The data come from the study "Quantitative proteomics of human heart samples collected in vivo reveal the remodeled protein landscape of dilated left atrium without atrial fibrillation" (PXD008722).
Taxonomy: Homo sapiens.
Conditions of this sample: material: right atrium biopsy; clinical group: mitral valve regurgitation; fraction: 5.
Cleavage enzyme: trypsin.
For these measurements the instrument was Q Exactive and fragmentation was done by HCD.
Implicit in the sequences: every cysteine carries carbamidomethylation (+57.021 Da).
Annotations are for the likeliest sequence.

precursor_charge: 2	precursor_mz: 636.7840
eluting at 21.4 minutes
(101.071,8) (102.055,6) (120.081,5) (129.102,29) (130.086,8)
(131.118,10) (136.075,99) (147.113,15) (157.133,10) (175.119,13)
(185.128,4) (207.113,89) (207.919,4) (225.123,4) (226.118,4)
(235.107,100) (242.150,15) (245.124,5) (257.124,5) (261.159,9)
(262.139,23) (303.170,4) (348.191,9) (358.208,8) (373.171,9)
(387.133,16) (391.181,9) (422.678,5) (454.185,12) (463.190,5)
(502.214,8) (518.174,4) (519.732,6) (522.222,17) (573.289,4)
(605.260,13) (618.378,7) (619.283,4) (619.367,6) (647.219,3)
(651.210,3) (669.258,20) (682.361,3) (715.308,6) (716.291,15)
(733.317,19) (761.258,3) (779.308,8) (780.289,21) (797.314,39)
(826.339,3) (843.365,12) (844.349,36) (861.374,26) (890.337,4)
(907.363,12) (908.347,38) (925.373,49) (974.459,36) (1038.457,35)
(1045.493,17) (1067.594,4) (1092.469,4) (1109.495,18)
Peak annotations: y1 147.113; y2 262.139; y3 391.181; y4 522.222; y5 669.258; y6 797.314; y7 925.373; y7(2+) 463.190; y8 1038.457; y8(2+) 519.732; y9 1109.495; b2 235.107; b3 348.191; y1-H2O 129.102; y1-NH3 130.086; y3-H2O 373.171; y5-CH4SO 605.260; y6-CH4SO 733.317; y6-H2O 779.308; y6-NH3 780.289; y7-CH4SO 861.374; y7-H2O 907.363; y7-NH3 908.347; y7-H2O(2+) 454.185; y8-CH4SO 974.459; y9-CH4SO 1045.493; y9-NH3 1092.469; a2 207.113; AI-CO internal 157.133; AI internal 185.128; IQ internal 242.150; QQ internal 257.124; imm. Q 101.071; imm. E 102.055; imm. Y 136.075
Plausible peptides: {"YAIQQM[Oxidation]MEDK": "95%"}
Modifications: oxidation on M6
Elemental formula: C53H85N13O19S2
Theoretical neutral mass: 1271.5526 Da
Error: +0.7 ppm
Intensity explained: 80%
Species: Homo sapiens
Measured neutral mass: 1271.553 Da
Residues whose order the peaks leave open: none